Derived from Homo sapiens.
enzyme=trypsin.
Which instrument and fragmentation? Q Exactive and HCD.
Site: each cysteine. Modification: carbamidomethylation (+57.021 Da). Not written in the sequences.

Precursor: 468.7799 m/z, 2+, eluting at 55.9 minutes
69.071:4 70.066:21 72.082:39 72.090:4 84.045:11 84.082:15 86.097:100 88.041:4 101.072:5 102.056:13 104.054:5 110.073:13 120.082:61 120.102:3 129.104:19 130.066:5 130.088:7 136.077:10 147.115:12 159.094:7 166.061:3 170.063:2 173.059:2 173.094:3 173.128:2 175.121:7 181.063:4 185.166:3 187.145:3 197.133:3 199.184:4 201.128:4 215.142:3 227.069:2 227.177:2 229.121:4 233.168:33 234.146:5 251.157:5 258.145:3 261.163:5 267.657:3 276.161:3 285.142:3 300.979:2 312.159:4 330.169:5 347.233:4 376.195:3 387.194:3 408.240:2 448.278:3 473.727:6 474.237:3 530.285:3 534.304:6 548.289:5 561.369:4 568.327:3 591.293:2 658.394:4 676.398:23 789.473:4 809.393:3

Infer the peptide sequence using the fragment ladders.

The precursor at m/z 468.7799 with charge 2+ has a neutral mass of 935.545 Da.

Series: y; read from: C-terminus; start: water plus a proton (19.018):
y1 147.115: +128.097 = K
y2 234.146: +87.031 = S
y3 347.233: +113.087 = L/I
y4 448.278: +101.045 = T
y5 561.369: +113.091 = L/I
y6 676.398: +115.029 = D
y7 789.473: +113.075 = L/I
Final y -> MH+: 147.08 = F

b ladder, starting at 1.007 for a proton, read from the N-terminus:
b2 261.163: +260.156 = a gap (could be F + L/I, in either order)
b3 376.195: +115.032 = D

The peptide that matches is FIDLTLSK, with a calculated mass of 935.533 Da. Telling L from I takes more than these masses.

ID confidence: confident, 99%
Matched peaks: 147.115 is y1, 234.146 is y2, 347.233 is y3, 448.278 is y4, 561.369 is y5, 676.398 is y6, 789.473 is y7, 261.163 is b2, 376.195 is b3, 129.104 is y1-H2O, 130.088 is y1-NH3, 658.394 is y6-H2O, 233.168 is a2, 187.145 is internal-LT-CO, 197.133 is internal-LT-H2O, 201.128 is internal-LS, 215.142 is internal-LT, 229.121 is internal-ID, 312.159 is internal-DLT-H2O, 330.169 is internal-DLT, 84.082 is imm K-NH3, 86.097 is imm L/I, 88.041 is imm D, 120.082 is imm F